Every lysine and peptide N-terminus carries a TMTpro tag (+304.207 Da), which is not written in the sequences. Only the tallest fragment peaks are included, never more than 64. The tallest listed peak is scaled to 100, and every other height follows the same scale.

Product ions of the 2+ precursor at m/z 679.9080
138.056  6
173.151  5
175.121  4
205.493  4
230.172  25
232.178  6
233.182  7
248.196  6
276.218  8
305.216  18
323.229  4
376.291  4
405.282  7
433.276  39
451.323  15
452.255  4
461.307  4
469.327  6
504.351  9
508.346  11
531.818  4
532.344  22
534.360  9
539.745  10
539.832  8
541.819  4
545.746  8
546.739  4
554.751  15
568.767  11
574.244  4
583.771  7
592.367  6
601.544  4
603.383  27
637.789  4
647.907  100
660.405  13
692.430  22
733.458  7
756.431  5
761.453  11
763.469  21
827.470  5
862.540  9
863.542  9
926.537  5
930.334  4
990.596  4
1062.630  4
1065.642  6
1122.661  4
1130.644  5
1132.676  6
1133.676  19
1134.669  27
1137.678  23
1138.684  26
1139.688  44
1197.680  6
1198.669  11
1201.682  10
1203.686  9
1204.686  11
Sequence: QVAGTM[Oxidation]K
Confidence in the match: 0.99
Other contenders: none
Mods: oxidation on M6 | Calculated monoisotopic mass: 1357.7885 Da | Precursor mass error: +9.5 ppm | Bonds covered: 6 of 6 | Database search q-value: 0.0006 | Organism: Mus musculus | Precursor neutral mass: 1357.801 Da | Order taken from the database: none
Fragment annotation: cleaved tag 305.22; a1 405.28; b1 433.28; y1 451.32; a2 504.35; b2 532.34; y2-CH4SO 534.36; b3 603.38; parent-CH4SO²⁺ 647.91; b4 660.41; y4-CH4SO 692.43; a5 733.46; y4 756.43; b5 761.45; y5-CH4SO 763.47; y5 827.47; y6-CH4SO 862.54; y6-CH4SO isotope 863.54; y6 926.54

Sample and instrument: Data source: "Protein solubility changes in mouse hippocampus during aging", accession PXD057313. The sample was obtained from Mus musculus. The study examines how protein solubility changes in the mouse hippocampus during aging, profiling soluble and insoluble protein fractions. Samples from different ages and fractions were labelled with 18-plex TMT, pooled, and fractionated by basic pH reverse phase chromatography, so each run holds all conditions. Experimental condition: run type: fraction series; material: hippocampus; fraction: 1. Digest: trypsin. MS2 spectra: HCD, acquired on Orbitrap Exploris 480.